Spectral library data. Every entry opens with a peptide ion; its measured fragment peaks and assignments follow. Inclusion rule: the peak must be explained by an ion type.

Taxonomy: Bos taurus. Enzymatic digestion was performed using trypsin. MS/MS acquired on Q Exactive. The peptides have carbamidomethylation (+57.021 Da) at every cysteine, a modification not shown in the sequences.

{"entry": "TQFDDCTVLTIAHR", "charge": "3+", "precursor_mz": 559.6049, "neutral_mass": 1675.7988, "peaks": [[120.081, 38, "imm(F)"], [133.043, 35, "imm(C(cam))"], [175.118, 44, "y1"], [212.102, 19, "b2-H2O"], [215.138, 7, "internal LT"], [230.113, 40, "b2"], [312.178, 7, "y2"], [378.129, 21, "internal FDD"], [383.213, 45, "y3"], [496.296, 32, "y4"], [597.345, 74, "y5"], [710.429, 100, "y6"], [809.494, 41, "y7"], [910.546, 27, "y8"]]}
Confidence in the match: firm